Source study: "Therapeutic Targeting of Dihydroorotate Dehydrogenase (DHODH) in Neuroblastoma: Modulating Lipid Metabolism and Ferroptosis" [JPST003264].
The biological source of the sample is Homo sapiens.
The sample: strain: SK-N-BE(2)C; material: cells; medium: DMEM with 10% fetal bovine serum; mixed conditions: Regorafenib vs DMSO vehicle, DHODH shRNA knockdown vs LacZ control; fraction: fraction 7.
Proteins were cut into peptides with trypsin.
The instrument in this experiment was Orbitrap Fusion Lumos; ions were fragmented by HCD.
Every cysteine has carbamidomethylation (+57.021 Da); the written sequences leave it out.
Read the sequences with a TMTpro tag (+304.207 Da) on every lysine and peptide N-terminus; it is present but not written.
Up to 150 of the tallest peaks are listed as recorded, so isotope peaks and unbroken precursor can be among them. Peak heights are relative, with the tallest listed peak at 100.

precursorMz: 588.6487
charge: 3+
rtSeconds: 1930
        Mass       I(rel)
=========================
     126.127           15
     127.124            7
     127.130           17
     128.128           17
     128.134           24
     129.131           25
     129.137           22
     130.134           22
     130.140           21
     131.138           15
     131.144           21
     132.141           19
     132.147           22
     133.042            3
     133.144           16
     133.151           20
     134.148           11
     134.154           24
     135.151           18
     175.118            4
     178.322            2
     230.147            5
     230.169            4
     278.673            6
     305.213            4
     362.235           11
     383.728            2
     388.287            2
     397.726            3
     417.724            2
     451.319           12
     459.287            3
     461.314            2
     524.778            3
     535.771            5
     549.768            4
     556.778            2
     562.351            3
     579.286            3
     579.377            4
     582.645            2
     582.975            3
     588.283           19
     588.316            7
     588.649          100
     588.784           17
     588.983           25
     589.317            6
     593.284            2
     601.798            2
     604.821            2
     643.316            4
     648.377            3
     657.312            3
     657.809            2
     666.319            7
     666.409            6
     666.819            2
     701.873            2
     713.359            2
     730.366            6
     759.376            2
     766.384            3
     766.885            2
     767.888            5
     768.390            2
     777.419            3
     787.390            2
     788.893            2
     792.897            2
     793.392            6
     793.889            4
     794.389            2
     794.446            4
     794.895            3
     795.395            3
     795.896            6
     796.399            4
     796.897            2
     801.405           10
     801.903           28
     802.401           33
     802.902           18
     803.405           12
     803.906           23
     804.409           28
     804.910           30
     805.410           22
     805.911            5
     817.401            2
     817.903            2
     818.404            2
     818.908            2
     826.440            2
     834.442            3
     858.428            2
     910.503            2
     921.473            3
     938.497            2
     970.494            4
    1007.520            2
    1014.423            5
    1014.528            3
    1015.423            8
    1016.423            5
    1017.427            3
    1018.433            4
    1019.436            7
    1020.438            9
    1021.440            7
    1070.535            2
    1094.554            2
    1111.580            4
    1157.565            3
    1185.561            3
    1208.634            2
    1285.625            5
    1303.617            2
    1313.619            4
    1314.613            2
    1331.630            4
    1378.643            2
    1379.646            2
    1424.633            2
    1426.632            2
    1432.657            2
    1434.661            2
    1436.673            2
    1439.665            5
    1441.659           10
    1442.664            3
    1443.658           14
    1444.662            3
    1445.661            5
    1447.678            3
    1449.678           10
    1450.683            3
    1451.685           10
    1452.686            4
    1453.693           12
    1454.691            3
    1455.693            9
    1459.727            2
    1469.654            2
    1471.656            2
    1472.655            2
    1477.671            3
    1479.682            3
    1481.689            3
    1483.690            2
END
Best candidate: RGFEGSCSQK, probability 99%
Modified residues: only the fixed ones; Intensity explained: 50%; Cleavages seen: 6 of 9; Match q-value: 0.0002; Protein: 17S U2 SnRNP complex component HTATSF1 (HTATSF1, O43719); Location: 474-483; Taxon: Homo sapiens; Order not shown by the fragments: G2-E4, G5-S6
Peak labels: {"126.127": "tag reporter", "127.124": "tag reporter", "127.130": "tag reporter", "128.128": "tag reporter", "128.134": "tag reporter", "129.131": "tag reporter", "129.137": "tag reporter", "130.134": "tag reporter", "130.140": "tag reporter", "131.138": "tag reporter", "131.144": "tag reporter", "132.141": "tag reporter", "132.147": "tag reporter", "133.042": "immonium C(cam)", "133.144": "tag reporter", "133.151": "tag reporter", "134.148": "tag reporter", "134.154": "tag reporter", "135.151": "tag reporter", "305.213": "cleaved tag", "397.726": "b4^2", "417.724": "b5-NH3^2", "451.319": "y1", "461.314": "b1", "549.768": "b7^2", "562.351": "y2-NH3", "579.377": "y2", "582.645": "precursor-H2O^3", "582.975": "precursor-NH3^3", "588.649": "precursor^3", "588.983": "precursor^3+i", "589.317": "precursor^3+2i", "593.284": "b8^2", "643.316": "y9-H2O^2", "648.377": "b3-NH3", "657.312": "b9^2", "657.809": "b9^2+i", "666.409": "y3", "777.419": "b4-NH3", "794.446": "b4", "826.440": "y4", "834.442": "b5-NH3", "910.503": "a6", "921.473": "b6-NH3", "938.497": "b6", "970.494": "y6", "1157.565": "a8", "1185.561": "b8", "1285.625": "y9-H2O", "1303.617": "y9", "1313.619": "b9", "1314.613": "b9+i"}